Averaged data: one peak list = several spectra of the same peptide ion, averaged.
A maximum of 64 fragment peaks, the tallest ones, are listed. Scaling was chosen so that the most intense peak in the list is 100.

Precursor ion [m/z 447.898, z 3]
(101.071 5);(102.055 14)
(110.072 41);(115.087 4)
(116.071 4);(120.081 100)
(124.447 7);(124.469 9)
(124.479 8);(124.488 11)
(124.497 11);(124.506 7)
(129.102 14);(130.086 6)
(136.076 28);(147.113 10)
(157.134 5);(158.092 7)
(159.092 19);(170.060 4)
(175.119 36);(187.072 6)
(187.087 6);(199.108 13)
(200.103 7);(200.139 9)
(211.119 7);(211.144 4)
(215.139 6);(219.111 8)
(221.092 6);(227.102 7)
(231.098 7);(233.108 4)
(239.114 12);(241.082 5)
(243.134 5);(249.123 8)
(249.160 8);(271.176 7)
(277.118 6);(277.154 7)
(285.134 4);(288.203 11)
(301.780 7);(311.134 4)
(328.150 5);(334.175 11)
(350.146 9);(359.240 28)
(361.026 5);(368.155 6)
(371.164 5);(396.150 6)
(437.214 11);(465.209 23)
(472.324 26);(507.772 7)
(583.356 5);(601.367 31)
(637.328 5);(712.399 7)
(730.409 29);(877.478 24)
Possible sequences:
1. PETHFEELALR (0.99)
Modified residues: none
Chemical formula: C60H92N16O19
Monoisotopic mass: 1340.6725 Da
Share of listed intensity explained: 67%
Bonds covered: 9 of 10
Order not shown by the fragments: P1-E2
Identified fragments:
imm(E): 102.055
imm(H): 110.072
imm(F): 120.081
y1-NH3: 158.092
y1: 175.119
a2: 199.108
int TH-CO: 211.119
int EL-CO: 215.139
b2: 227.102
int ET: 231.098
b4^2: 233.108
int TH: 239.114
int EL: 243.134
int FE-CO: 249.123
y2-NH3: 271.176
int FE: 277.118
int HF: 285.134
y2: 288.203
b3: 328.150
int ETH-H2O: 350.146
y3: 359.240
int ETH: 368.155
b6^2: 371.164
a4: 437.214
b4: 465.209
y4: 472.324
y8^2: 507.772
y5-H2O: 583.356
y5: 601.367
y6-H2O: 712.399
y6: 730.409
y7: 877.478

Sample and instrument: The sample originates from Escherichia coli. Fragmentation | HCD.